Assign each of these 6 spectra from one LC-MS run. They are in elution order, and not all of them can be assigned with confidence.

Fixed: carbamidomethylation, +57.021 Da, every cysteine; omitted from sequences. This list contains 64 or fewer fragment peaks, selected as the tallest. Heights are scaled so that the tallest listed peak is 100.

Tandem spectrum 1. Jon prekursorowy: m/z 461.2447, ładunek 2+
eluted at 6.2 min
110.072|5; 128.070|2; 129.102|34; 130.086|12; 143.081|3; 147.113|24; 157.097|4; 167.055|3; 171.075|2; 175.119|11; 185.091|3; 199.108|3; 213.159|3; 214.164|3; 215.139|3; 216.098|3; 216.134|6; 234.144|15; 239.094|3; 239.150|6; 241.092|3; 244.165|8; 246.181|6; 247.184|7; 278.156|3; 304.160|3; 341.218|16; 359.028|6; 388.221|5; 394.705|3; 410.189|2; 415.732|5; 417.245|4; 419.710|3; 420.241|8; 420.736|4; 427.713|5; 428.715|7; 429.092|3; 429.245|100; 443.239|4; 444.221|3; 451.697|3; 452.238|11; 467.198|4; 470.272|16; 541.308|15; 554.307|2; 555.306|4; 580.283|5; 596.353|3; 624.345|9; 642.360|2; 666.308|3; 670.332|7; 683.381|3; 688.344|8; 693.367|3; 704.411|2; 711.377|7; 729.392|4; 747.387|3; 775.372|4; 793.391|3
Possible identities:
- VRVDAM(+15.99)SK 99%
Measured neutral mass: 920.475 Da
What each peak is:
y1-H2O 129.102
y1-NH3 130.086
y1 147.113
y2-H2O 216.134
y2 234.144
b2-NH3 239.150
y4-CH4SO 388.221
p-CH4SO 2+ 429.245
p-H2O 2+ 452.238
b4 470.272
b5 541.308
b6-CH4SO 624.345
y6 666.308
b6-H2O 670.332
b6 688.344
b7-CH4SO 711.377
b7 775.372

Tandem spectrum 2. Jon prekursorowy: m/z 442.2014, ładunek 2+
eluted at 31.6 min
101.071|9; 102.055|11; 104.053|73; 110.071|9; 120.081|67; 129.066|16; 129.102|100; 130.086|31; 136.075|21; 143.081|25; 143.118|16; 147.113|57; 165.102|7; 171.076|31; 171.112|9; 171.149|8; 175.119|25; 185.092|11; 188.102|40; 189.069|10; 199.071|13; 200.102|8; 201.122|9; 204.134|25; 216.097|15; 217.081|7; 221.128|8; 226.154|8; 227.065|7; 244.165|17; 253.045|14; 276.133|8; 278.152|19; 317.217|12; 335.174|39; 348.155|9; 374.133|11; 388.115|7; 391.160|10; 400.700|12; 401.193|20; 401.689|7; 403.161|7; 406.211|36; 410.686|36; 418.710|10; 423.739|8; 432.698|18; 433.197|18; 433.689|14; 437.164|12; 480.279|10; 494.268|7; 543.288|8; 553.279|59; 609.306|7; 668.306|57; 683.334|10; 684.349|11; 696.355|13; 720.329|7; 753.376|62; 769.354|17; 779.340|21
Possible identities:
- NTDFAGMK 99%
Measured neutral mass: 882.388 Da
What each peak is:
int. AG-CO 101.071
Imm-M 104.053
Imm-F 120.081
int. AG 129.066
y1-H2O 129.102
y1-NH3 130.086
y1 147.113
a2 188.102
int. GM 189.069
b2-NH3 199.071
b2 216.097
int. TD 217.081
int. FAG 276.133
y2 278.152
y3 335.174
int. DFAG 391.160
y4 406.211
p-H2O 2+ 433.197
p-NH3 2+ 433.689
y5 553.279
y6 668.306
y7 769.354

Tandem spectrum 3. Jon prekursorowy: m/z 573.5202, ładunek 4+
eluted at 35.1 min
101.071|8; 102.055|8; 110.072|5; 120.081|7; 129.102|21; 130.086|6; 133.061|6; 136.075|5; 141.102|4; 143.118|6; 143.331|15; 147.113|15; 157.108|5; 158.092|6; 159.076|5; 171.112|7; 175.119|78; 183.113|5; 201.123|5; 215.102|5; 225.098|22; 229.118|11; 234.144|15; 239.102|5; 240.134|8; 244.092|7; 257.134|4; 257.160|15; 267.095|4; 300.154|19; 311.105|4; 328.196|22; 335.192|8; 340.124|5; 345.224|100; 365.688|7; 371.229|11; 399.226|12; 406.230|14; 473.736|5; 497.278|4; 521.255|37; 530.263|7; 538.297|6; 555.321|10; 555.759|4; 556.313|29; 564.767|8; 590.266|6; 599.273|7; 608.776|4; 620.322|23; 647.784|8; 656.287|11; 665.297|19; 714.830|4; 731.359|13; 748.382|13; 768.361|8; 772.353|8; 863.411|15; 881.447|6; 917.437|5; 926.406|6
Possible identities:
- SHDSEKLETTSNVDQVDATSK 99%
Measured neutral mass: 2290.052 Da
What each peak is:
Imm-Q 101.071
Imm-E 102.055
Imm-H 110.072
y1-H2O 129.102
y1-NH3 130.086
y1 147.113
b2 225.098
y2 234.144
y3 335.192
b3 340.124
y7-H2O 2+ 365.688
int. EKL 371.229
y4 406.230
y5 521.255
b10-H2O 2+ 555.759
b10 2+ 564.767
b11-H2O 2+ 599.273
y6 620.322
b12-H2O 2+ 656.287
b12 2+ 665.297
b13 2+ 714.830
y7-NH3 731.359
y7 748.382
b14 2+ 772.353
y8 863.411

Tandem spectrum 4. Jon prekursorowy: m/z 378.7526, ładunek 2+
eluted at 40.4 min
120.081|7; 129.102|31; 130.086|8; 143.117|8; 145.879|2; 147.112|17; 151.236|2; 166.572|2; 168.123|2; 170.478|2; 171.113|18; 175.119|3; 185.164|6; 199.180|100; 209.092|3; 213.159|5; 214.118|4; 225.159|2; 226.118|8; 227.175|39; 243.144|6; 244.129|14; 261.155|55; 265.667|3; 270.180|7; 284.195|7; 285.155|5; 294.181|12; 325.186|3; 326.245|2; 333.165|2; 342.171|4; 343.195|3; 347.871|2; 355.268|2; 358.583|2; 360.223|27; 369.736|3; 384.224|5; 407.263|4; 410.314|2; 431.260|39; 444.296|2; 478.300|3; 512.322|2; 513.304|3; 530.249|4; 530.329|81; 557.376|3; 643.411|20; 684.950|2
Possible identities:
- LLVAVNK 75%
- LIVAVNK 20%
These differ only by I and L, which have the same mass.
Measured neutral mass: 755.491 Da
What each peak is under the best match:
y1-H2O 129.102
y1-NH3 130.086
int. VA-CO 143.117
y1 147.112
int. VA 171.113
int. LV-CO 185.164
a2 199.180
int. LV 213.159
int. VN 214.118
b2 227.175
y2-H2O 243.144
y2-NH3 244.129
y2 261.155
y5 2+ 265.667
int. VAV 270.180
int. LVA 284.195
int. AVN 285.155
b3 326.245
y3-NH3 343.195
y3 360.223
int. VAVN 384.224
y4 431.260
y5-NH3 513.304
y5 530.329
y6 643.411

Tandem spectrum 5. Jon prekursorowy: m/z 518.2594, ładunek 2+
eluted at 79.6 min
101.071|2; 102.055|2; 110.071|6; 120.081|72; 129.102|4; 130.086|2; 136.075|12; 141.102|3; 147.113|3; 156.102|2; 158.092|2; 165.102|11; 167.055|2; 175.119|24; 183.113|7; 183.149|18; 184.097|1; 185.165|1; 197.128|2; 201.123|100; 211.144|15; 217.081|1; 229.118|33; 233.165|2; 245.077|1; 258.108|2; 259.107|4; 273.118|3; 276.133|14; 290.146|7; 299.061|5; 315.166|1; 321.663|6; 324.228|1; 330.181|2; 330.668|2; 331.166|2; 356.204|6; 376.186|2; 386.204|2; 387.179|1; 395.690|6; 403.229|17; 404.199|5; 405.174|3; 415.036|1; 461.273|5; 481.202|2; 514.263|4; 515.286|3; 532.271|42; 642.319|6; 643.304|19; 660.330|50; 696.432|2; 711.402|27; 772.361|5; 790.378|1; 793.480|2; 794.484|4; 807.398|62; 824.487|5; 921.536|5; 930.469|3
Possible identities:
- DLFQELDR 99%
Measured neutral mass: 1034.504 Da
What each peak is:
Imm-Q 101.071
Imm-E 102.055
Imm-F 120.081
y1-NH3 158.092
y1 175.119
a2 201.123
b2 229.118
int. QE 258.108
y2-NH3 273.118
int. FQ 276.133
y2 290.146
y5-H2O 2+ 321.663
y5 2+ 330.668
b3 376.186
y3-NH3 386.204
y6-NH3 2+ 395.690
y3 403.229
y6 2+ 404.199
int. FQE 405.174
y4-H2O 514.263
y4 532.271
y5-H2O 642.319
y5-NH3 643.304
y5 660.330
y6-NH3 790.378
y6 807.398

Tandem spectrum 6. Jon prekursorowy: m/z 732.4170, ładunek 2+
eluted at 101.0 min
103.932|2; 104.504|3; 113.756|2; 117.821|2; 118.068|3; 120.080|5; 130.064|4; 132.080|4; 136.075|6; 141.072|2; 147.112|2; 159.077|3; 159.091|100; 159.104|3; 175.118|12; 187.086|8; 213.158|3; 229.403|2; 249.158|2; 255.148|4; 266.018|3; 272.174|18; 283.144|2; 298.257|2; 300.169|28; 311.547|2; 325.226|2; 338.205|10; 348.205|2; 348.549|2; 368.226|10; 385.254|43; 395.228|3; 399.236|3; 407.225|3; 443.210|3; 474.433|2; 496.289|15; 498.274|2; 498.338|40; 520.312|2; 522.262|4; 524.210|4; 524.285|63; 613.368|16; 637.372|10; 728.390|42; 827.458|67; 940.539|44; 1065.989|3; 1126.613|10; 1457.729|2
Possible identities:
- (-17.03)-QIIWLVDDIPIR 95%
Measured neutral mass: 1462.819 Da
What each peak is:
Imm-W 159.091
y1 175.118
int. LV 213.158
int. IW-CO 272.174
int. IW 300.169
b3 338.205
y3-NH3 368.226
y3 385.254
int. WLV 399.236
int. LVDD 443.210
a4 496.289
y4 498.338
b4 524.285
y5 613.368
b5 637.372
y6 728.390
y7 827.458
y8 940.539
y9 1126.613

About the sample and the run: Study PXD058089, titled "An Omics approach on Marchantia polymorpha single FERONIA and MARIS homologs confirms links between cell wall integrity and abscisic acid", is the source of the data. The sample under study is from Marchantia polymorpha. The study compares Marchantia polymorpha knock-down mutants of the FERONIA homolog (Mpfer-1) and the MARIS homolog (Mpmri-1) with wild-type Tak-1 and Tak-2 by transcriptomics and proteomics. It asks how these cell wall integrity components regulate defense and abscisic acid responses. Experimental condition: run type: fraction series; material: thallus with rhizoids; pooled conditions: Tak-1, Tak-2, Mpfer-1, Mpmri-1; extract: strong cation exchange fractionation; fraction: SCX fraction 7. The digest was prepared with trypsin. For these measurements the instrument was Q Exactive Plus and fragmentation was done by HCD.